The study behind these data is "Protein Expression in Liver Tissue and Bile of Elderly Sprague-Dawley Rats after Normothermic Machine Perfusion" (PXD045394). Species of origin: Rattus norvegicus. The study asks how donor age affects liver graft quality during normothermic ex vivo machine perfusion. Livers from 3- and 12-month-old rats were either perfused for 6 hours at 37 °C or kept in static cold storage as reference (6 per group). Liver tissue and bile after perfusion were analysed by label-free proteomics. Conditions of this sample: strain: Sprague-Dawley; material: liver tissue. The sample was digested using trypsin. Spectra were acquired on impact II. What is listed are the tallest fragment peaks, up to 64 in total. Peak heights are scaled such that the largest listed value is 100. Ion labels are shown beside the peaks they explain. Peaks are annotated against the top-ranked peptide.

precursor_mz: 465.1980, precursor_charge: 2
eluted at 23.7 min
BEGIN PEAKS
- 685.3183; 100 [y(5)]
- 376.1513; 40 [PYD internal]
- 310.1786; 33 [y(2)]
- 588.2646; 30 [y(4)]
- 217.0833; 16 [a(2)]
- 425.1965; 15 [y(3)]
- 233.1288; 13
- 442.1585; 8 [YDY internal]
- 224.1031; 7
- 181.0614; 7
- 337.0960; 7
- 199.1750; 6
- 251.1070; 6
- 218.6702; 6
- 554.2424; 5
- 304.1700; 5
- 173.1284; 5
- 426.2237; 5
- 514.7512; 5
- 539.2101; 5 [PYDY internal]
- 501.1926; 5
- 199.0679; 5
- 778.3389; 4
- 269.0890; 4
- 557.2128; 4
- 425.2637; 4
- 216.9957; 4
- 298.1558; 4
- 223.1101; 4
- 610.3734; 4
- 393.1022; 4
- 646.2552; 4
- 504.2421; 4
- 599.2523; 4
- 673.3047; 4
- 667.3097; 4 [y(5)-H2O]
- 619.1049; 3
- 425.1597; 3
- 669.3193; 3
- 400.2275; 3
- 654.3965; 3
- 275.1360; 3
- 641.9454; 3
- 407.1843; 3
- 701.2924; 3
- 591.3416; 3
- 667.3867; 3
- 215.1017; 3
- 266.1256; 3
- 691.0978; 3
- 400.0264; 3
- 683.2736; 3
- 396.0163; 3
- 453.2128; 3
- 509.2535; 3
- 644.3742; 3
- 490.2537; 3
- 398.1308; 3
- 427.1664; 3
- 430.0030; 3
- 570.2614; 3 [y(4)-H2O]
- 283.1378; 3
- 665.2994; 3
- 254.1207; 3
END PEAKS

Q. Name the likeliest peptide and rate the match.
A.
- DEPYDYK, 95%

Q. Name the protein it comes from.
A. Kynurenine--oxoglutarate transaminase 3 (Kyat3, Q58FK9), residues 390 to 396; it is shared, with other genes numbering 1.

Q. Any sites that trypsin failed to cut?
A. There are none.

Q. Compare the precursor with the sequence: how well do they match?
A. Theoretical m/z = 465.1980, thus error = 0.0 ppm.